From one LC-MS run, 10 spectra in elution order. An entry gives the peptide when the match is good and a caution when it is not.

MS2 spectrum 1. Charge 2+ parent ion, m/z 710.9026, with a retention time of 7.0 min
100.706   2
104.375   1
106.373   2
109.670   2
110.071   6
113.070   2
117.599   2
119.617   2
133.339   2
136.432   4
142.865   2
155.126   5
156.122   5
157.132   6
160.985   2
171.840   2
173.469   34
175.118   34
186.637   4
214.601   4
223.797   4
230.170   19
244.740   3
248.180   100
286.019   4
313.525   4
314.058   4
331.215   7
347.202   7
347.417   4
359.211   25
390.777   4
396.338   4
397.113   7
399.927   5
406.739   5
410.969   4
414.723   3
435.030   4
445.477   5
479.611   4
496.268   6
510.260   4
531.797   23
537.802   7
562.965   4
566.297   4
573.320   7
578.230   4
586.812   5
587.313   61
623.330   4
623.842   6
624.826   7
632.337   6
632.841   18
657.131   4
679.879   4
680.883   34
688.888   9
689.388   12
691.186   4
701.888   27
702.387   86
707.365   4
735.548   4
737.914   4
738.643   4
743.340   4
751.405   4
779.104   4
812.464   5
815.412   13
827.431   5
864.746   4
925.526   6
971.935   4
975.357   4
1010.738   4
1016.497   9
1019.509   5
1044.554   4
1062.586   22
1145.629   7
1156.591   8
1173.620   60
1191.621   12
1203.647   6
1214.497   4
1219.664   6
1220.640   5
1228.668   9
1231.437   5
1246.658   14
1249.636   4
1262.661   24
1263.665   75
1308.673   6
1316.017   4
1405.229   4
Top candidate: unidentified

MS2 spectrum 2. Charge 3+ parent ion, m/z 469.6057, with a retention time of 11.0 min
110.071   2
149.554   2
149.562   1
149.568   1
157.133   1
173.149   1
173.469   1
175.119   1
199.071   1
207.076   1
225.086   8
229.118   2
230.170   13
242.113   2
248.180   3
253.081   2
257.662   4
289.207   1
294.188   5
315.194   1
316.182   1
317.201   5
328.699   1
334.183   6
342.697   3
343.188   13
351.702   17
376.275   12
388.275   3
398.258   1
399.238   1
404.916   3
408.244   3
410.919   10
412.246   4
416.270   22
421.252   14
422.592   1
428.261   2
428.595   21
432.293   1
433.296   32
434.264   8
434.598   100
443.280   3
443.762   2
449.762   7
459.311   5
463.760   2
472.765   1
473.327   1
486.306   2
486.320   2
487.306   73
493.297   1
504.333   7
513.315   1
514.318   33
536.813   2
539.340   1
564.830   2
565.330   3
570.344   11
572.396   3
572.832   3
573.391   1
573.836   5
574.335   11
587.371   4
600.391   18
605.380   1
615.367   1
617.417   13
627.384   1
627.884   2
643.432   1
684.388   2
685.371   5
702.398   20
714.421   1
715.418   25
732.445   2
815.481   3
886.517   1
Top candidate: no peptide assigned

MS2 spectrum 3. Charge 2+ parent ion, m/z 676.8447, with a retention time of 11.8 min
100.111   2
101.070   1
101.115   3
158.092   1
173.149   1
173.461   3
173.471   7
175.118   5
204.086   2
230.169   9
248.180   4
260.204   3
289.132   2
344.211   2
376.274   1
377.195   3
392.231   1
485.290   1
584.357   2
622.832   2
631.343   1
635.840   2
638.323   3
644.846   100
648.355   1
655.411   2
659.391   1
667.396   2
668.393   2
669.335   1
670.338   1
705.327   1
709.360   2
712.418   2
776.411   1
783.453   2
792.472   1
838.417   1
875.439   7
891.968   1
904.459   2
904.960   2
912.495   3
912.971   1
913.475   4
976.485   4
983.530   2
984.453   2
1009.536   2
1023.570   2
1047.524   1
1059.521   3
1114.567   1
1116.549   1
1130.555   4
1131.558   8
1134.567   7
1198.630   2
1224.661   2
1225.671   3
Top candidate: [TMT6plex]-M[Oxidation]TAVQAEAMR
How sure: 85%
Other candidates: another sequence or form (15%)
Theoretical neutral mass: 1351.6791 Da
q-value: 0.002
Protein's organism: Chaetomium thermophilum
Labelled peaks: 644.846 is precursor-CH4SO^2+, 230.169 is tag ion, 875.439 is y(8), 175.118 is y(1), 976.485 is b(7), 377.195 is y(3), 912.495 is b(7)-CH4SO, 584.357 is b(4)-CH4SO, 712.418 is b(5)-CH4SO, 983.530 is b(8)-CH4SO, 783.453 is b(6)-CH4SO, 289.132 is y(2)-NH3, 485.290 is b(3)-CH4SO, 158.092 is y(1)-NH3, 776.411 is b(5), 648.355 is b(4), 705.327 is y(6), 1114.567 is b(9)-CH4SO, 101.070 is Imm-Q, 1047.524 is b(8)

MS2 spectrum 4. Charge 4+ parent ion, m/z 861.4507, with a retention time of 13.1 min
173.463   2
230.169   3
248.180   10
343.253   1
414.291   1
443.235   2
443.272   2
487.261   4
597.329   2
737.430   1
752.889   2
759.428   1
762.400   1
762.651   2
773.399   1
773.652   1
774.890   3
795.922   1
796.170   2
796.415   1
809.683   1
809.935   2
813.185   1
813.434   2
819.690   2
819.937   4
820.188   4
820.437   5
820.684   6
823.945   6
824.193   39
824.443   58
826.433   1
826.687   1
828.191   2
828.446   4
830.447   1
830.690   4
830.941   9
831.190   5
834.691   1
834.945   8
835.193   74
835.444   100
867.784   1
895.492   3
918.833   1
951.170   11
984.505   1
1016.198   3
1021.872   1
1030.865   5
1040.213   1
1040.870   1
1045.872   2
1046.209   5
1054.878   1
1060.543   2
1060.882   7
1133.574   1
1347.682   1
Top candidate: unknown

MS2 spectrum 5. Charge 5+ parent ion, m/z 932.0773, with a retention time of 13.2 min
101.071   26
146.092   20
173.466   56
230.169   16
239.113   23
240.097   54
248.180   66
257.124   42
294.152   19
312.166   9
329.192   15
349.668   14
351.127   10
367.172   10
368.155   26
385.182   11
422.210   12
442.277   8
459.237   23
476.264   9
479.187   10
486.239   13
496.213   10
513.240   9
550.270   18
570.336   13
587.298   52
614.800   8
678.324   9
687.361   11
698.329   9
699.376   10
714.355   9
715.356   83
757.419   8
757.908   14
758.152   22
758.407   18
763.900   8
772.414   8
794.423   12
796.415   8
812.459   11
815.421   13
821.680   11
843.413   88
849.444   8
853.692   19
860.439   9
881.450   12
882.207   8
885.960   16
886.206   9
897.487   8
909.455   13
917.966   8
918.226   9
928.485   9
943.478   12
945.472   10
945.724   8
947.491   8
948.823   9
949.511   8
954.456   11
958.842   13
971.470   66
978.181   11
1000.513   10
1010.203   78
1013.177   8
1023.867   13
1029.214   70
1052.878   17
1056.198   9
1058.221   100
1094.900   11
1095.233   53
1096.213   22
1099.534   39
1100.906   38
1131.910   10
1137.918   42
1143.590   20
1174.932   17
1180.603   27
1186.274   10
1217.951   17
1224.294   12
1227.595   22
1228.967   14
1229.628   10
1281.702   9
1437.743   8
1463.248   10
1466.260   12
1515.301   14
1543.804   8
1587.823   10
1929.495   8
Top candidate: unknown

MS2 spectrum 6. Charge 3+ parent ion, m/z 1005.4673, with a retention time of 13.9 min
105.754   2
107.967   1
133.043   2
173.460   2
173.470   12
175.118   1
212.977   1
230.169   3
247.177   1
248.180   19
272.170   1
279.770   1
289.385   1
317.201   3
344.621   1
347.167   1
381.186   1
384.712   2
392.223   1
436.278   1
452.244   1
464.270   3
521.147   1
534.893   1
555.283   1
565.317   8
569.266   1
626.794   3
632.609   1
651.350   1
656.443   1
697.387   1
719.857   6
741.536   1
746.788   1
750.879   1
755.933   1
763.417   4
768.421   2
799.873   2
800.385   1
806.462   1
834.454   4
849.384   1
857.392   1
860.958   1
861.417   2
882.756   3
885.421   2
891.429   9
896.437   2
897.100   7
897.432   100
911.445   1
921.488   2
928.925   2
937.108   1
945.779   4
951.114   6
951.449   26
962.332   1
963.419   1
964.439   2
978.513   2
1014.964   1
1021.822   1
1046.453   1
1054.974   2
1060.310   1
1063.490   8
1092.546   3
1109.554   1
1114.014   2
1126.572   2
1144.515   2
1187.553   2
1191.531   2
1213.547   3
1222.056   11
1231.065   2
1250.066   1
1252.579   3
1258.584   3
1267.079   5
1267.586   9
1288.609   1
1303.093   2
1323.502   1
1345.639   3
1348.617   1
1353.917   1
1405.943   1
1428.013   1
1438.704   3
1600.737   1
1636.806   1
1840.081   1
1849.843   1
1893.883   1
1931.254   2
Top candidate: no peptide assigned

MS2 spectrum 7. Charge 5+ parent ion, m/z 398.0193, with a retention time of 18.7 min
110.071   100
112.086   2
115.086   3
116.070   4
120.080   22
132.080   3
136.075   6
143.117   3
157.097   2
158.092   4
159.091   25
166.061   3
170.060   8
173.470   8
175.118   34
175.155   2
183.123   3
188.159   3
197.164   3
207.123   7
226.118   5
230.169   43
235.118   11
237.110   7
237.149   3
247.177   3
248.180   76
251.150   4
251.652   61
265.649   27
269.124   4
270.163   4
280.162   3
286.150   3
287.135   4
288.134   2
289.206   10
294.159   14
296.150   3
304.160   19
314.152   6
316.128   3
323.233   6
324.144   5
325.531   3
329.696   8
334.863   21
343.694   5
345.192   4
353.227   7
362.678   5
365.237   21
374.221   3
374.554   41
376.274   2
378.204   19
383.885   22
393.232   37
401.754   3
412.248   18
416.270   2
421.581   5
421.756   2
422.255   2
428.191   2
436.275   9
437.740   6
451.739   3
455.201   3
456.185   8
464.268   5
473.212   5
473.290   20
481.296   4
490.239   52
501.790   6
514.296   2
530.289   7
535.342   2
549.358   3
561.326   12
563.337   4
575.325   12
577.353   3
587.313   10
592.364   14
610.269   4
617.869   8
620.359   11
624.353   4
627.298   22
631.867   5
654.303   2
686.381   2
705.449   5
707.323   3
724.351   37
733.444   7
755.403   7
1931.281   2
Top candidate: no confident match

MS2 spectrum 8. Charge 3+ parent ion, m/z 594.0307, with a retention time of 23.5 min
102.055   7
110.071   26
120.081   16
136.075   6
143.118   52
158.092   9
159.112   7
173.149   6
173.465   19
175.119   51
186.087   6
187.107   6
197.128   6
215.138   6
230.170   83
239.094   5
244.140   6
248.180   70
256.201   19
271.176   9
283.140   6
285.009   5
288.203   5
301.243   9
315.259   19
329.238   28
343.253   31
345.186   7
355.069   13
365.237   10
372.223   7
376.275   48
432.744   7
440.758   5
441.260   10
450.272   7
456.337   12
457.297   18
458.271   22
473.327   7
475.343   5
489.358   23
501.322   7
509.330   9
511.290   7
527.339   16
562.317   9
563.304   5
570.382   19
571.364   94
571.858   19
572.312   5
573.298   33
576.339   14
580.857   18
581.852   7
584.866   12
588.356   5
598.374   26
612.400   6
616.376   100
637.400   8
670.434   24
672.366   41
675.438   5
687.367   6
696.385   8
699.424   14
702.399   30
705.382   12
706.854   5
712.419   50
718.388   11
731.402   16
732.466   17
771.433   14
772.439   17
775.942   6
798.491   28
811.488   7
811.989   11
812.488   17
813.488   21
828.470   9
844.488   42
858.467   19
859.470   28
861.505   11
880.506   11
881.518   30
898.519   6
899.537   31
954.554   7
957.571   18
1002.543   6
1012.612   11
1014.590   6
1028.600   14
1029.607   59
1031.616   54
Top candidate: none found

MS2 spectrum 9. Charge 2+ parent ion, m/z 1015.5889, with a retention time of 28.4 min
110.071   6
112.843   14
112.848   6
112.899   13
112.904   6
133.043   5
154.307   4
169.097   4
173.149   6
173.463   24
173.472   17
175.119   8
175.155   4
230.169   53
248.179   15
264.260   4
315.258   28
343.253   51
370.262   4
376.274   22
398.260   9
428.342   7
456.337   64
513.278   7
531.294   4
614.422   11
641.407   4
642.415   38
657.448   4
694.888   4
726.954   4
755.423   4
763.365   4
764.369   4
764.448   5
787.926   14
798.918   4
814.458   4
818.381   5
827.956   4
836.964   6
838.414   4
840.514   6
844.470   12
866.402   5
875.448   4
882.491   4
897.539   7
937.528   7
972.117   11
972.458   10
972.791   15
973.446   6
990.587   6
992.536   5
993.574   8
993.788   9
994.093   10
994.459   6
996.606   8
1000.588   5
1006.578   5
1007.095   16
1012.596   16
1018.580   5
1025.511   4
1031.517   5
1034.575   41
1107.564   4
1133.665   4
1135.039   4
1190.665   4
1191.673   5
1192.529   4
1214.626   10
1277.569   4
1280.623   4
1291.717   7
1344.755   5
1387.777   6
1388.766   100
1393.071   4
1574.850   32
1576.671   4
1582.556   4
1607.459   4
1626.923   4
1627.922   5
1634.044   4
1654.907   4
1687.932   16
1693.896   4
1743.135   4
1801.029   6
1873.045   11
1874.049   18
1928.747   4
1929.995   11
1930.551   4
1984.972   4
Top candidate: none found

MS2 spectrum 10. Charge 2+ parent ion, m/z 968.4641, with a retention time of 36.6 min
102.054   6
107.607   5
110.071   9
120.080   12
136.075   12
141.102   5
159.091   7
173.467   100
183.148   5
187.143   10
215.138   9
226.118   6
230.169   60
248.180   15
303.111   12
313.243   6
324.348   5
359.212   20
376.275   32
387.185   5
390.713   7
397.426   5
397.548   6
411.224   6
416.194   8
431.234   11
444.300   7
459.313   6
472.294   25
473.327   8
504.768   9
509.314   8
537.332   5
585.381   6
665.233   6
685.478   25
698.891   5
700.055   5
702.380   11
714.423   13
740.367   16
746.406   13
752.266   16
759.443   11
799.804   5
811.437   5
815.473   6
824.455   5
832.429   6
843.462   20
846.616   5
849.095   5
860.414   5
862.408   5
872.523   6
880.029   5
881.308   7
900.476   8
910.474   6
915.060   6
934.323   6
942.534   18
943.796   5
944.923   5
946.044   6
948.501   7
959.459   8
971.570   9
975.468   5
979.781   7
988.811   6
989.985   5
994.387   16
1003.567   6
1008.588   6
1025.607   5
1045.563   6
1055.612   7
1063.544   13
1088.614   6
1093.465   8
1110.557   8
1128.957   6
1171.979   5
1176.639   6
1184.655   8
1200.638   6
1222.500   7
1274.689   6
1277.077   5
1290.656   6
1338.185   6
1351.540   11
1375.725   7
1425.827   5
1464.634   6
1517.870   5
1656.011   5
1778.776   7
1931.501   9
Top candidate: not identified

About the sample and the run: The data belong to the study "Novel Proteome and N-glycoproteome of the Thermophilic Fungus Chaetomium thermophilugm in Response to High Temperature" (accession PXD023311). The sample originates from Thermochaetoides thermophila. The sample: strain: CGMCC 3.17990; material: mycelium; medium: CCM medium; time: 3 days growth; temperature: 30, 50 and 55 °C mixed in one TMT set; fraction: 14. For digestion, trypsin was used. The instrument was Q Exactive Plus, and the fragmentation method was HCD.